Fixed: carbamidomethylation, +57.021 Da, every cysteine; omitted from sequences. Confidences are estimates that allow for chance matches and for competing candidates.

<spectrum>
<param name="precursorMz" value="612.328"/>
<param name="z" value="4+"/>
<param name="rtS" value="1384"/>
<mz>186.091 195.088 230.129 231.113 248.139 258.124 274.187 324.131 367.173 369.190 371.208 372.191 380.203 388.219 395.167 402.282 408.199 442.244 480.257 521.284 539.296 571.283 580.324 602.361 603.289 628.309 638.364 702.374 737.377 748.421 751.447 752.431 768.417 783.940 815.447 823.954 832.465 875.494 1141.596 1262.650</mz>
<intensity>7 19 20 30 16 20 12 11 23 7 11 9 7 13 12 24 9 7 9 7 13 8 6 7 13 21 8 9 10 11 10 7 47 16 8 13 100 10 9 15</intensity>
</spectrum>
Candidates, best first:
* QFIAEGHPAVVRHETTAAEVRK 90%
Chemical formula: C107H172N34O32
Monoisotopic mass: 2445.2877 Da
Intensity explained: 53%
Cleavages seen: 7 of 21
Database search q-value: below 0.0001
From protein: EF-hand domain-containing protein (LMXM_33_2950, E9B584)
Position in protein: 132-153
Protein's organism: Leishmania mexicana
Residues the ladder does not order: Q1-H7, V10-R12, H13-E14, T15-A17, A18-E19, V20-K22
Matched peaks:
- y3+, 402.282
- y5+, 602.361
- y8+, 875.494
- y10+, 1141.596
- y13++, 748.421
- y14++, 783.940
- y15++, 832.465
- y15-NH3++, 823.954
- b2-H2O+, 258.124
- b3-H2O+, 371.208
- b3-NH3+, 372.191
- b4-H2O+, 442.244
- b5-H2O+, 571.283
- b6-H2O+, 628.309
- a2+, 248.139
- int GH, 195.088
- int EGH, 324.131
- int AEGH, 395.167

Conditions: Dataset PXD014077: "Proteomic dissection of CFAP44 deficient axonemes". The sample comes from Leishmania mexicana MHOM/GT/2001/U1103. Experimental condition: strain: MHOM/GT/2001/U1103 Cas9 T7; material: flagellar skeletons (axonemes) of promastigotes; genotype: parental (Cas9 T7); extract: detergent- and salt-insoluble flagellar skeleton fraction. Digestion was done with trypsin. Fragmentation: HCD; instrument: Q Exactive.